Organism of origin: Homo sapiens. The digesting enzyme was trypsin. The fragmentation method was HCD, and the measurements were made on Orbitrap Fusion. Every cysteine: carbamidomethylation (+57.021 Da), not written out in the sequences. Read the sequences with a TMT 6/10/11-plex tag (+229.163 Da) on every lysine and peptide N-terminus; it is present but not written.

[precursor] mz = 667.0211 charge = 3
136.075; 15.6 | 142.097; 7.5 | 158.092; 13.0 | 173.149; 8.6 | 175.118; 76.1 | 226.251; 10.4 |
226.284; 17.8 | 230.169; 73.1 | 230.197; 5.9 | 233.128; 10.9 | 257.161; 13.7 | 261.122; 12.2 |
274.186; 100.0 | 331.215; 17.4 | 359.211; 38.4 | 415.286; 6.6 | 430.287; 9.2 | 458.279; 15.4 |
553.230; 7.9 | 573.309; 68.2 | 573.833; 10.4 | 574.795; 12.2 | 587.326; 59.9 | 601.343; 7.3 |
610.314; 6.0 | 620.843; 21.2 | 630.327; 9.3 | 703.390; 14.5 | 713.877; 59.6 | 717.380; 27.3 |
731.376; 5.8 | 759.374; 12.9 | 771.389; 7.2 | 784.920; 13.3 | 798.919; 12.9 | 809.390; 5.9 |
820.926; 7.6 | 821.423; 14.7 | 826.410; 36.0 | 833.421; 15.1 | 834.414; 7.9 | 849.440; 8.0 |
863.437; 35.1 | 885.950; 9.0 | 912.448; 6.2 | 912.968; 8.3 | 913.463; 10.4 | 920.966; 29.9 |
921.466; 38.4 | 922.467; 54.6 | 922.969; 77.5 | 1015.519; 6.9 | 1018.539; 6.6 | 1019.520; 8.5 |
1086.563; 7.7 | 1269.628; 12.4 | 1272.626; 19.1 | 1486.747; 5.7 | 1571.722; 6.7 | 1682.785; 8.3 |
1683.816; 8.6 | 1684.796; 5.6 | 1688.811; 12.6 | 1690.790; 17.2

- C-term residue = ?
  R (arginine).

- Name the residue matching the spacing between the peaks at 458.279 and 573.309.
  A residue mass of 115.027, that of aspartate (D), matches the observed gap of 115.030.

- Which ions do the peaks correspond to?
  {"175.118": "y1 +R", "274.186": "y2 +V", "826.410": "y6", "620.843": "y8²⁺ +GK", "713.877": "y10²⁺ +GE", "771.389": "y11²⁺ +D", "820.926": "y12²⁺ +V", "359.211": "b1 +E", "458.279": "b2 +V", "573.309": "b3 +D", "630.327": "b4 +G", "759.374": "b5 +E", "587.326": "b7²⁺ +GK", "717.380": "b9²⁺ +PY", "798.919": "b10²⁺ +Y", "863.437": "b11²⁺ +E", "912.968": "b12²⁺ +V", "158.092": "y1-NH3", "257.161": "y2-NH3", "809.390": "y6-NH3", "331.215": "a1", "430.287": "a2", "731.376": "a5", "233.128": "PY-CO internal", "261.122": "PY internal", "415.286": "GK internal", "553.230": "PYYE internal", "136.075": "Imm-Y", "230.169": "whole tag", "821.423": "y12²⁺ iso1", "913.463": "b12²⁺ iso1"}

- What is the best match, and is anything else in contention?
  {"EVDGEGKPYYEVR": "confident"}

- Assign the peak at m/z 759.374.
  The peak at m/z 759.374 comes from b5, that is, the first 5 residues (EVDGE), charge 1+.

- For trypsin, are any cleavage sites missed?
  None present.

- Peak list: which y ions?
  y1, y2, y6, y8, y10, y11 and y12.

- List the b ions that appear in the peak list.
  b1, b2, b3, b4, b5, b7, b9, b10, b11 and b12.